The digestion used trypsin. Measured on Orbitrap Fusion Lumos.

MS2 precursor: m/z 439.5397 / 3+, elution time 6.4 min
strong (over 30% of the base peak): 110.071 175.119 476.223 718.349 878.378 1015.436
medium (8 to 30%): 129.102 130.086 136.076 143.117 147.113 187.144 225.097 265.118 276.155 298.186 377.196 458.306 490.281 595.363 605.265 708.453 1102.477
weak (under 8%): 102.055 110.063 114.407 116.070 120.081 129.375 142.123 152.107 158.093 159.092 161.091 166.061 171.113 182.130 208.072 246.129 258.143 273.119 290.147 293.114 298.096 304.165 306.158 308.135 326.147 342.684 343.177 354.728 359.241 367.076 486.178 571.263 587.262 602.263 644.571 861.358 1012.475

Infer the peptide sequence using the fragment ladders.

The uncharged mass of the precursor at m/z 439.5397 (3+) is 1315.597 Da.

The y series is read from the C-terminus and starts from water plus a proton (19.018):
y1 175.119: +156.101 = R
y2 290.147: +115.028 = D
y3 476.223: +186.076 = W
y4 605.265: +129.042 = E
y5 718.349: +113.084 = L/I
y6 878.378: +160.029 = C(+57.02)
y7 1015.436: +137.058 = H
y8 1102.477: +87.041 = S
The last y ion falls 214.13 short of MH+, which corresponds to possibly L/I + T (order not shown)

Partial sequence: [214.13]SHC(+57.02)LEWDR. L = Leu or Ile.

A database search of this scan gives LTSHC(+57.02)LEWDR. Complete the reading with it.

LT weighs 214.132, for the gap of 214.13.
Whole peptide: calculated 1315.598 Da, measured 1315.597.

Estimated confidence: 99%
Peak annotations: 878.378 y6, 1015.436 y7, 175.119 y1, 718.349 y5, 110.071 H immonium, 476.223 y3, 605.265 y4, 1102.477 y8, 225.097 int SH, 187.144 a2, 298.096 int HC(+57.02), 326.147 int TSH, 308.135 int TSH-H2O, 290.147 y2, 486.178 int TSHC(+57.02), 159.092 W immonium, 602.263 y9²⁺, 158.093 y1-NH3, 273.119 y2-NH3, 587.262 y4-H2O, 861.358 y6-NH3, 102.055 E immonium